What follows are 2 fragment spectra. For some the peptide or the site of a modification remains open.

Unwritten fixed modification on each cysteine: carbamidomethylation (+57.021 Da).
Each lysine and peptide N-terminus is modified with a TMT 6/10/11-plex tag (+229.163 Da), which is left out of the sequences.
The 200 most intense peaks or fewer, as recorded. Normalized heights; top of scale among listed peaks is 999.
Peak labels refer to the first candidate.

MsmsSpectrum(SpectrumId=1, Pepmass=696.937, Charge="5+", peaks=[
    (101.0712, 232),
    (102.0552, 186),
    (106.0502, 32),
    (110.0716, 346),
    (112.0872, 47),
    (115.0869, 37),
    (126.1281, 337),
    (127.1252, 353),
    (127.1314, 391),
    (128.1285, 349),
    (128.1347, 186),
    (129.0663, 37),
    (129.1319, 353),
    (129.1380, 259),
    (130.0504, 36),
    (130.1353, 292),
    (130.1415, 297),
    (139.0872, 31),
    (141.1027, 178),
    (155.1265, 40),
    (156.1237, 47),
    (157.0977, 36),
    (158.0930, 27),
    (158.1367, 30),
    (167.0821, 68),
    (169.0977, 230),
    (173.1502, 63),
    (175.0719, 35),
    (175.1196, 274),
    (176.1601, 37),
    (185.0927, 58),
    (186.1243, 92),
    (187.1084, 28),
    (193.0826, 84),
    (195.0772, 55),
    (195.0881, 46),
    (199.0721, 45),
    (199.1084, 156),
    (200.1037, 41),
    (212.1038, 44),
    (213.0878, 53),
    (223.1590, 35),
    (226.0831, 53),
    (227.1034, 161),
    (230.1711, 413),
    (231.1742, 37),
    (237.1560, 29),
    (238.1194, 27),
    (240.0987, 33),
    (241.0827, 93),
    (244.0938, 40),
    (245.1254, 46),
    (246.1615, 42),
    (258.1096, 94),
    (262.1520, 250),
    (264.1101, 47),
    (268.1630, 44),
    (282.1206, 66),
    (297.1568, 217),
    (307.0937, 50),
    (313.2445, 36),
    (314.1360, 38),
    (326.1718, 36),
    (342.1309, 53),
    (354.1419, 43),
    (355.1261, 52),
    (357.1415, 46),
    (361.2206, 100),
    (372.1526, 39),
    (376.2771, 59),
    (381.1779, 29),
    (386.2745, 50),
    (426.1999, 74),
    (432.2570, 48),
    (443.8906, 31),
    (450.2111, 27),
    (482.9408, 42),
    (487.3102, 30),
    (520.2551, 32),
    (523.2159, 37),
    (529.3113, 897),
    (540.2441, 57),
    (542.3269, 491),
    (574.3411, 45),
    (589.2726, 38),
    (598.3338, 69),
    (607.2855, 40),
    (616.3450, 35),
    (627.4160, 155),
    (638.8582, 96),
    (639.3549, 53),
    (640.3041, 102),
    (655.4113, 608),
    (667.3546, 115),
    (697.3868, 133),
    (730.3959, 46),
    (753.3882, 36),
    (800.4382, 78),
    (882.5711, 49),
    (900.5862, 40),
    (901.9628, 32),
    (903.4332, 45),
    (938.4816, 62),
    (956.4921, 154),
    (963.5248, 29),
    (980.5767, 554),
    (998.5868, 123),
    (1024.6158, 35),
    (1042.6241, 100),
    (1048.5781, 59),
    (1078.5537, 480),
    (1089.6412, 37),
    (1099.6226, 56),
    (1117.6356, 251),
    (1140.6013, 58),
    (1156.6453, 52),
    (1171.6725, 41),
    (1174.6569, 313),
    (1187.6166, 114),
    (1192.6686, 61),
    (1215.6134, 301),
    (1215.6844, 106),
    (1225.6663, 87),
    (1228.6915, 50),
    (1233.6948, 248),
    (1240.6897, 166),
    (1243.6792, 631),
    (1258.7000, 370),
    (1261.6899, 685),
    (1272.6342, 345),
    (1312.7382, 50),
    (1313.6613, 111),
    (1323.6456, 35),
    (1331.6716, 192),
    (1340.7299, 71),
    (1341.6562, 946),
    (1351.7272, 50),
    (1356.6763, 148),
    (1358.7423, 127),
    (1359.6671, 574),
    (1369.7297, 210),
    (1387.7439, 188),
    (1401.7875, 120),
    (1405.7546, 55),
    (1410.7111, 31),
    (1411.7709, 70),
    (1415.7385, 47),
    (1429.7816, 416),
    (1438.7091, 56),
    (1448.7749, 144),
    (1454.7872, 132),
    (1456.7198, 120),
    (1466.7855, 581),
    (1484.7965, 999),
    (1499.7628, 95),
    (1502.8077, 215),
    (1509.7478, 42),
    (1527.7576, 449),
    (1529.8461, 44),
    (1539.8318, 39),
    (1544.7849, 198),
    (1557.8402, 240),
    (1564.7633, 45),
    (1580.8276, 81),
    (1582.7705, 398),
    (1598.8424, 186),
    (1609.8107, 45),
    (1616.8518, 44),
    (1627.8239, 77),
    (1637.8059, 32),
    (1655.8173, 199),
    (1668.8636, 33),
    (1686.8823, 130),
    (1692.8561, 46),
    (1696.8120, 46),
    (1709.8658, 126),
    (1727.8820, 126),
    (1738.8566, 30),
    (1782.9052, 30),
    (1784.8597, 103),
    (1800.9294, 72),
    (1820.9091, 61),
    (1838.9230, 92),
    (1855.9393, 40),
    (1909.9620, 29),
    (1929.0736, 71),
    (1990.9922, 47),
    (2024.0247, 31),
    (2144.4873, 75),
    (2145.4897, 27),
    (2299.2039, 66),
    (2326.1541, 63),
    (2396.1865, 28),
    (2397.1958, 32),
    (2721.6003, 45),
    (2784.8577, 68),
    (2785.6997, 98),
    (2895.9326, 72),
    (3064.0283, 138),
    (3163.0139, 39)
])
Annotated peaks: y1 +R 175.1196, y2 +S 262.1520, y3 +V 361.2206, y4 +A 432.2570, y5 +P 529.3113, y8 +KSS[Phospho] 1140.6013, y10 +SE 1356.6763, y12 +PE 1582.7705, y13 +N 1696.8120, b1 +R 386.2745, b2^2+ +S 237.1560, b3 +S[Phospho] 640.3041, b4 +L 753.3882, b6 +PL 963.5248, b7 +D 1078.5537, b8 +H 1215.6134, b9 +G 1272.6342, b10 +S 1359.6671, b11 +P 1456.7198, b12 +A 1527.7576, b13 +Q 1655.8173, b14 +E 1784.8597, y1-NH3 158.0930, y2-NH3 245.1254, y6-H3PO4 598.3338, y8-H3PO4 1042.6241, y9-H3PO4 1171.6725, y10-H3PO4 1258.7000, y11-H3PO4 1387.7439, y12-H3PO4 1484.7965, y12-H2O 1564.7633, y13-H3PO4 1598.8424, y14-H3PO4 1727.8820, y15-H3PO4 1855.9393, y17-H3PO4 2024.0247, b3-H3PO4 542.3269, b4-H3PO4 655.4113, b7-H3PO4 980.5767, b8-H3PO4 1117.6356, b9-H3PO4 1174.6569, b10-H3PO4 1261.6899, b10-H2O 1341.6562, b11-H3PO4 1358.7423, b11-H2O 1438.7091, b12-H3PO4 1429.7816, b12-H2O 1509.7478, b13-H3PO4 1557.8402, b13-H2O 1637.8059, b14-H3PO4 1686.8823, b15-H3PO4 1800.9294, a8 1187.6166, a10 1331.6716, a12 1499.7628, a13 1627.8239, internal PA-CO 141.1027, internal SP-CO 157.0977, internal SP-H2O 167.0821, internal PA 169.0977, internal SP 185.0927, internal VS 187.1084, internal HG 195.0881, internal PE-CO 199.1084, internal AQ 200.1037, internal NP 212.1038, internal EN-H2O 226.0831, internal PE 227.1034, internal QE-H2O 240.0987, internal EN 244.0938, internal QE 258.1096, internal HGS-H2O 264.1101, internal HGS 282.1206, internal PAQ 297.1568, internal PES 314.1360, internal PLD 326.1718, internal QEN-H2O 354.1419, internal QEN 372.1526, internal PAQE 426.1999, internal EK 487.3102, internal PLDHG 520.2551, internal PAQEN 540.2441, internal SEK 574.3411, internal PLDHGS 607.2855, internal PESEK 800.4382, immonium Q 101.0712, immonium E 102.0552, immonium H 110.0716, immonium R-NH3 112.0872, tag ion 230.1711, tag reporter 126.1281, tag reporter 127.1252, tag reporter 127.1314, tag reporter 128.1285, tag reporter 128.1347, tag reporter 129.1319, tag reporter 129.1380, tag reporter 130.1353, tag reporter 130.1415, tag ion isotope 231.1742
Sequences that fit:
1. RSS[Phospho]LPLDHGSPAQENPESEKSS[Phospho]PAVSR (0.60)
2. RS[Phospho]SLPLDHGSPAQENPESEKSS[Phospho]PAVSR (0.30)
The peaks do not settle the modification site.
Protein: DENN domain-containing protein 4C (DENND4C, Q5VZ89)
Residues: 1276-1302
Precursor neutral mass: 3479.649 Da

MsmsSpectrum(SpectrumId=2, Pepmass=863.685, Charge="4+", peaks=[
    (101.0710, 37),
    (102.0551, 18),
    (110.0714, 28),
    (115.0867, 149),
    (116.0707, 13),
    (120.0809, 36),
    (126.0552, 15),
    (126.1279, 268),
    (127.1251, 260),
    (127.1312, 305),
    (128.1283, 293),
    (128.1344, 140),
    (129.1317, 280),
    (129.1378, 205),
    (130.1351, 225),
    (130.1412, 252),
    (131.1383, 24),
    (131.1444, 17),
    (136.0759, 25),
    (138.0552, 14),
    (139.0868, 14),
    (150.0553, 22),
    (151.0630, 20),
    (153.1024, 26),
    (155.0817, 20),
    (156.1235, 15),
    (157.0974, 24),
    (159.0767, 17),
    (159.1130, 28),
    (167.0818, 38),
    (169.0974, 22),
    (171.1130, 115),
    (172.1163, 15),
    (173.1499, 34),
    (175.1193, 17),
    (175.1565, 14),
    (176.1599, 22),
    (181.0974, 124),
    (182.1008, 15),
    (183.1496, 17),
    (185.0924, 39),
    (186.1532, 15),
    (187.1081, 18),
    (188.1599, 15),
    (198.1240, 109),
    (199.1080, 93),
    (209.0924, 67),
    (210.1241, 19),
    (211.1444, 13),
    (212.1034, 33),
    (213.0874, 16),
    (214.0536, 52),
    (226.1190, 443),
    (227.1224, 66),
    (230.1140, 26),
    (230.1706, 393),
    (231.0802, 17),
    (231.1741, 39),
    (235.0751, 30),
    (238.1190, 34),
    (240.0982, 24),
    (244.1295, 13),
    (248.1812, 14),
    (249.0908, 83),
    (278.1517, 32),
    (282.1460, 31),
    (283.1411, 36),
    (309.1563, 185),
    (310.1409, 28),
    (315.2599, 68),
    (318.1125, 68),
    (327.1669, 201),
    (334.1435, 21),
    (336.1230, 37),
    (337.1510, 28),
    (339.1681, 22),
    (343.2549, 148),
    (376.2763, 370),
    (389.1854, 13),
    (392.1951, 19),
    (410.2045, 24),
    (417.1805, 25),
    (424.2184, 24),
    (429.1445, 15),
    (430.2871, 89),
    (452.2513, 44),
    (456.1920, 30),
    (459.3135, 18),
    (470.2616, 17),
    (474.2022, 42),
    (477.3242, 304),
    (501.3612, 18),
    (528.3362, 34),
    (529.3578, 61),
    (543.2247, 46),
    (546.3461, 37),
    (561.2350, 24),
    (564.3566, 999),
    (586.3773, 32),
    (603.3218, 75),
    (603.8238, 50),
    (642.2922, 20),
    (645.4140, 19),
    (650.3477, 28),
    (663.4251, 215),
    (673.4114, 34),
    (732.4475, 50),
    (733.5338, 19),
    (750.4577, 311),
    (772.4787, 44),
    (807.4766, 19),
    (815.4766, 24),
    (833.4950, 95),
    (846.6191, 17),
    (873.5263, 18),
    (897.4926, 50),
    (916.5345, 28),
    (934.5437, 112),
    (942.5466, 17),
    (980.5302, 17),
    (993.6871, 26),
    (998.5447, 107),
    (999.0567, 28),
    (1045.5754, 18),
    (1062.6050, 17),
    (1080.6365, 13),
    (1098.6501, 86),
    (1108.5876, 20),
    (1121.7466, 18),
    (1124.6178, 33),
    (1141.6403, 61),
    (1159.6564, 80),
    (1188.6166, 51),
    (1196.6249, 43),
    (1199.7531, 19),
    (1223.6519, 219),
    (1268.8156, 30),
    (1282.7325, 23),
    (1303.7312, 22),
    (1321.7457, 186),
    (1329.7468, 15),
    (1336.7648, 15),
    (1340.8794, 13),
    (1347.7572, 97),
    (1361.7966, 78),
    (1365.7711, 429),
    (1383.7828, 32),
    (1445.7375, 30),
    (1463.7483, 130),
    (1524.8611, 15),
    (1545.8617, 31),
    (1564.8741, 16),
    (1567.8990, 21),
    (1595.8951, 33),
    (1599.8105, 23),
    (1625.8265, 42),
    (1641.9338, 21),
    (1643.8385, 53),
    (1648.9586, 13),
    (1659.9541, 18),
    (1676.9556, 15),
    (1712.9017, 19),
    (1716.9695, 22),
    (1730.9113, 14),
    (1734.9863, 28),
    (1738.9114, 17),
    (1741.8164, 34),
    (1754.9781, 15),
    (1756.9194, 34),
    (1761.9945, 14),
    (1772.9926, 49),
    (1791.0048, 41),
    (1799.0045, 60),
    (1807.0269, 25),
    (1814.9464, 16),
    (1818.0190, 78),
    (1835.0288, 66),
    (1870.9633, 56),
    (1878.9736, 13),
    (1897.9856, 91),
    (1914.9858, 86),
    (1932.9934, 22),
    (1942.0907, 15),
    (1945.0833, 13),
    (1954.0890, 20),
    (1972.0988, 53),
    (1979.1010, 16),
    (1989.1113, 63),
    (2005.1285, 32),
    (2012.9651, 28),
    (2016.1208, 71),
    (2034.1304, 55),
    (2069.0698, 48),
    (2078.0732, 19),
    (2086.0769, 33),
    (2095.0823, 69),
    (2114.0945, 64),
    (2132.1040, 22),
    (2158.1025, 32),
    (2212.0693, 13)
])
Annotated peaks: y1 +K 376.2763, y2 +T 477.3242, y3 +S 564.3566, y4 +V 663.4251, y5 +S 750.4577, y6 +M[Oxidation] 897.4926, y7 +T 998.5447, y9 +PQ 1223.6519, b1 +L 343.2549, b2 +S 430.2871, b3 +V 529.3578, b4 +G 586.3773, b5 +S 673.4114, b6 +V 772.4787, b7 +T 873.5263, b9 +S[Phospho]R 1196.6249, y2-H2O 459.3135, y3-H2O 546.3461, y4-H2O 645.4140, y5-H2O 732.4475, y6-CH4SO 833.4950, y7-CH4SO 934.5437, y7-H2O 980.5302, y8-CH4SO 1062.6050, y8-H2O 1108.5876, y9-CH4SO 1159.6564, y9-H2O^2+ 603.3218, b8-H3PO4 942.5466, b9-H3PO4 1098.6501, b11-H3PO4 1282.7325, b12-H3PO4 1463.7483, b14-H2O 1741.8164, b17-H3PO4 1932.9934, b17-H2O 2012.9651, b19-NH3 2212.0693, a1 315.2599, a3 501.3612, internal SVG-H2O 226.1190, internal SVG 244.1295, internal TPQ-H2O 309.1563, internal TM[Oxidation]S-H2O 318.1125, internal TPQ 327.1669, internal M[Oxidation]SV 334.1435, internal TM[Oxidation]S 336.1230, internal PTPQ 424.2184, internal PTLGT 470.2616, internal PQTM[Oxidation] 474.2022, internal PQTM[Oxidation]S 561.2350, immonium Q 101.0710, tag ion 230.1706, tag reporter 126.1279, tag reporter 127.1251, tag reporter 127.1312, tag reporter 128.1283, tag reporter 128.1344, tag reporter 129.1317, tag reporter 129.1378, tag reporter 130.1351, tag reporter 130.1412, tag reporter 131.1383, tag reporter 131.1444, internal SVG-H2O isotope 227.1224, tag ion isotope 231.1741, y9-H2O^2+ isotope 603.8238
Sequences that fit:
1. LSVGSVTS[Phospho]RPST[Phospho]PTLGTPTPQTM[Oxidation]SVSTK (0.15)
2. LSVGSVTS[Phospho]RPSTPTLGT[Phospho]PTPQTM[Oxidation]SVSTK (0.15)
3. LSVGSVT[Phospho]SRPST[Phospho]PTLGTPTPQTM[Oxidation]SVSTK (0.10)
4. LSVGSVT[Phospho]SRPSTPTLGT[Phospho]PTPQTM[Oxidation]SVSTK (0.10)
5. something else (0.50)
The peaks do not settle the modification site.
Precursor neutral mass: 3450.711 Da

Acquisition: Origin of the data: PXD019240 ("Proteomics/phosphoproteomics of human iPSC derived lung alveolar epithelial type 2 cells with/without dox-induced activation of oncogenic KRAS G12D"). Sampled organism(s): Homo sapiens. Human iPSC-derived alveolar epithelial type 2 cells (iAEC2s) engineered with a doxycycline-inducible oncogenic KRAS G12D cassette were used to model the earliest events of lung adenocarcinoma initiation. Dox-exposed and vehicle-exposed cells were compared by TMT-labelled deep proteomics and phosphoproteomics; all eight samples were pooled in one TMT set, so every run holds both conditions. Recorded for this sample: strain: iPSC line with NKX2-1 GFP and SFTPC tdTomato reporters; material: iPSC-derived alveolar epithelial type 2 cells; genotype: doxycycline-inducible KRAS G12D in AAVS1; extract: phosphopeptide enrichment; tmt mix: doxycycline vs vehicle. The proteins were cleaved with trypsin. Spectra from Q Exactive HF-X. Fragments with a clear isotope pattern were recalculated as singly charged ions.